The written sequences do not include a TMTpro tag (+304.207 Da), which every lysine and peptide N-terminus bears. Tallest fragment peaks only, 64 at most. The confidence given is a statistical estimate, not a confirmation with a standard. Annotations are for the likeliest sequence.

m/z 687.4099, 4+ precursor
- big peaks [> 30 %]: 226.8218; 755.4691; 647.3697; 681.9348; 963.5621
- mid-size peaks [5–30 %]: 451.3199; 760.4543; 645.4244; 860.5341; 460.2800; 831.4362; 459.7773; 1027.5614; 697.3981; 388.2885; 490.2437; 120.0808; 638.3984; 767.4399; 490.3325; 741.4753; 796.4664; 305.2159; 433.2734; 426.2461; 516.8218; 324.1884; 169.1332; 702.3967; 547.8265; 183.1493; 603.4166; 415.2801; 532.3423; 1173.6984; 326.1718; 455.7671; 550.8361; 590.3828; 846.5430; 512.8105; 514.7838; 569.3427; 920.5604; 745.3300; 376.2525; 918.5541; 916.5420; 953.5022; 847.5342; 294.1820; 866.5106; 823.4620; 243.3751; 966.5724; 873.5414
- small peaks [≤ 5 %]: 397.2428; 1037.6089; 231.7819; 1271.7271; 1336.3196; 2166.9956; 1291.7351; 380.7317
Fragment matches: y4 at 490.24, y6 at 702.40, y7 at 831.44, y9 at 1027.56, b1 at 433.27, b2 at 532.34, b3 at 647.37, b4 at 760.45, b5 at 873.54, b7++ at 681.93, b8++ at 755.47, b10++ at 860.53, y4-CH4SO at 426.25, y6-CH4SO at 638.40, y7-CH4SO at 767.44, y8-CH4SO at 866.51, y9-CH4SO at 963.56, y11-CH4SO at 1173.70, int. PVE at 326.17, int. LGK at 603.42, immonium F at 120.08, tag ion at 305.22
Rank 1: QVDILGKFPLPVEVIPM(+15.99)AR (confidence 0.99)
Elemental formula: C115[13C]14H214N26[15N]4O32S
Mass error: -0.3 ppm
Order not fixed by the main ion series: G6-K7, P9-L10, P11-V12, V14-I15, P16-R19

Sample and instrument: Protein digestion was performed with trypsin. Spectra were acquired on Orbitrap Fusion Lumos.